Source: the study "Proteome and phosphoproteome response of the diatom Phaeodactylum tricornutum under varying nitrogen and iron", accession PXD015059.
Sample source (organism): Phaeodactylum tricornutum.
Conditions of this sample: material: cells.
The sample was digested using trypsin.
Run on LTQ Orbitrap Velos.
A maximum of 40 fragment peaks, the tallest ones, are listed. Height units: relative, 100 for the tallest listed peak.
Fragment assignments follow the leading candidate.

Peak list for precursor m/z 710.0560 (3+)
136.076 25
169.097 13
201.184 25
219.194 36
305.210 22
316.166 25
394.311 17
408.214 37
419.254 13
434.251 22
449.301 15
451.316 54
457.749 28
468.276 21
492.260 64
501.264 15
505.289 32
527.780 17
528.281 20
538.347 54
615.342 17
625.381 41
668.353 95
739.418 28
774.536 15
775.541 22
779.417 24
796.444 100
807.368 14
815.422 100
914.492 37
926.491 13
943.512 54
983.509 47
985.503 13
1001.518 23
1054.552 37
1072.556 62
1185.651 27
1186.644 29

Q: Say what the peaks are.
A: 451.316 -> y(1), 538.347 -> y(2), 625.381 -> y(3), 739.418 -> y(4), 796.444 -> y(5), 943.512 -> y(6), 434.251 -> b(1), 505.289 -> b(2), 668.353 -> b(3), 815.422 -> b(4), 914.492 -> b(5), 1001.518 -> b(6), 1072.556 -> b(7), 1185.651 -> b(8), 779.417 -> y(5)-NH3, 926.491 -> y(6)-NH3, 983.509 -> b(6)-H2O, 1054.552 -> b(7)-H2O, 136.076 -> imm(Y), 305.210 -> tag ion, 1186.644 -> b(8) M+1

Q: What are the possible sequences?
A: [iTRAQ8plex]-EAYFVSALFGNSSK[iTRAQ8plex] (prob. 99%)